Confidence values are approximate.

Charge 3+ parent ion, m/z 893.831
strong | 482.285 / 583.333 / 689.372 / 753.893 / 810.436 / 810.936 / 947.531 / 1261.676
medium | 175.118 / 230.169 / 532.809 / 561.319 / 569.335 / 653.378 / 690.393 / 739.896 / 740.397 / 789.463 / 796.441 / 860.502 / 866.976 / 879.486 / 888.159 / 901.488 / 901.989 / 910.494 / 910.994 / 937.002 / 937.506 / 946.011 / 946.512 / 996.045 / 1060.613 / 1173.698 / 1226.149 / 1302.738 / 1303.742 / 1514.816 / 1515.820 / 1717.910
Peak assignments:
- y1+ +R, 175.118
- y6+, 690.393
- y7+ +V, 789.463
- y8+ +A, 860.502
- y9+ +S, 947.531
- y10+ +L, 1060.613
- y11+ +L, 1173.698
- y12+ +E, 1302.738
- y14+ +PD, 1514.816
- b5++, 482.285
- b6++ +T, 532.809
- b7++ +T, 583.333
- b9++ +PD, 689.372
- b10++ +E, 753.893
- b11++ +L, 810.436
- b12++ +L, 866.976
- b13++ +S, 910.494
- b14++ +A, 946.011
- b13-H2O++, 901.488
- b14-H2O++, 937.002
- b14-NH3++, 937.506
- p-NH3+++, 888.159
- tag ion, 230.169
- b11++ 13C, 810.936
- b13-H2O++ 13C, 901.989
- b13++ 13C, 910.994
- b14++ 13C, 946.512
- y12+ 13C, 1303.742
- y14+ 13C, 1515.820
Best match: [TMT6plex]-GGFK[TMT6plex]DTTPDELLSAVMTAVLR
Est. probability: 99%
Competing matches: none in contention
Elemental formula: C113[13C]8H201N27[15N]2O36S
Theoretical neutral mass: 2678.4719 Da
Protein match: acetyl-CoA C-acetyltransferase (ACAA1, A0ABI7WP29)
Protein positions: 56-76
Observed mass: 2678.471 Da
Order taken from the database: G1-D5, P8-D9, M16-L20

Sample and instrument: The sample analysed here came from Felis catus. Conditions of this sample: material: kidney cortex. enzyme=trypsin. Mass spectrometer used: Orbitrap Fusion Lumos.